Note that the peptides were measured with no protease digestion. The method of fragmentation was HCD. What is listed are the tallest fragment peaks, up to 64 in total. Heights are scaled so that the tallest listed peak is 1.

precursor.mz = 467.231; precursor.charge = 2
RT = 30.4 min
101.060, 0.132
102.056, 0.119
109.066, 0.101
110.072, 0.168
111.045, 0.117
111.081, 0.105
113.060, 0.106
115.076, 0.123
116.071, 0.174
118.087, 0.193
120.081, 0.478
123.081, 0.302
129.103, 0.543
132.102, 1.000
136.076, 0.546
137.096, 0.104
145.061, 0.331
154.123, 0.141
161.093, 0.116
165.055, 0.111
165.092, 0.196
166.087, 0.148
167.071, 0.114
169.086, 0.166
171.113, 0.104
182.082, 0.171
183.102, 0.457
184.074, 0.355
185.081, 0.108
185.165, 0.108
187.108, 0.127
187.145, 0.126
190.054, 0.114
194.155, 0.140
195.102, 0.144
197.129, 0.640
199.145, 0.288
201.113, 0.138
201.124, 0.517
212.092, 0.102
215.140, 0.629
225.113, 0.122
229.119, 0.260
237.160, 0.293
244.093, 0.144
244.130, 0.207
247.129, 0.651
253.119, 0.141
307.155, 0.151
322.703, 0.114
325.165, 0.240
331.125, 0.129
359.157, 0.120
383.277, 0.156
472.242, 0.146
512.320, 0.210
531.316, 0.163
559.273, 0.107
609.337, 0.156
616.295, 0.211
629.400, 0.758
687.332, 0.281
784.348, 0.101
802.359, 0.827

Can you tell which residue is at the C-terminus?
That is leucine or isoleucine (L/I).

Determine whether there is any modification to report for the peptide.
No, nothing to report.

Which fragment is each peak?
132.10 = y(1), 247.13 = y(2), 244.13 = b(2), 359.16 = b(3), 472.24 = b(4), 559.27 = b(5), 616.30 = b(6), 687.33 = b(7), 802.36 = b(8), 229.12 = y(2)-18, 784.35 = b(8)-18, 244.09 = internal GAD, 331.13 = internal SGAD

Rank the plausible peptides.
- KDDLSGADI, 0.99